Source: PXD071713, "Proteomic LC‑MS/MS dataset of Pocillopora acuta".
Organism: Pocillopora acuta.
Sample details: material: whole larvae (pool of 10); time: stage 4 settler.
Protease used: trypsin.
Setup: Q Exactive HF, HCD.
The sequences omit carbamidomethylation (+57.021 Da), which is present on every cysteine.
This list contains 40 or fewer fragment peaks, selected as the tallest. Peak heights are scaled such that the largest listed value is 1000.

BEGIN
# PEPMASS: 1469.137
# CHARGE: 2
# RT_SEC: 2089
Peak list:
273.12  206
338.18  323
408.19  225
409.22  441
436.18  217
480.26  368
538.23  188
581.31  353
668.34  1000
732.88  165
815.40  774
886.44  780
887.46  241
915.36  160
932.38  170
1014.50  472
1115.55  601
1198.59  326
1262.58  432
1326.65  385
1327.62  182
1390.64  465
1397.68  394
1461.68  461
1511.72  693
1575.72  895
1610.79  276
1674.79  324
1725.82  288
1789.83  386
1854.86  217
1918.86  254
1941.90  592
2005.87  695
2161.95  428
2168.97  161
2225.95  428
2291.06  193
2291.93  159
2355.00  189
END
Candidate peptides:
  GTNYFEGYSEDVNAQM(+15.99)TQAFSTAAYR (0.99)
Modified residues: oxidation on M16; Neutral mass: 2936.259 Da; Residues whose order the peaks leave open: G1-N3, F5-G7, Y25-R26
Fragment annotation: 668.34 is y6; 1575.72 is y14; 886.44 is y8; 815.40 is y7; 1511.72 is y14-CH4SO; 1115.55 is y10; 1941.90 is y18-CH4SO; 1014.50 is y9; 1390.64 is y12; 1461.68 is y13; 409.22 is y3; 1262.58 is y11; 1397.68 is y13-CH4SO; 1789.83 is y16; 1326.65 is y12-CH4SO; 480.26 is y4; 581.31 is y5; 1198.59 is y11-CH4SO; 1674.79 is y15; 338.18 is y2; 1725.82 is y16-CH4SO; 1610.79 is y15-CH4SO; 1918.86 is y17; 408.19 is a4; 1854.86 is y17-CH4SO; 436.18 is b4; 273.12 is b3; 932.38 is b8; 2168.97 is y19; 915.36 is b8-NH3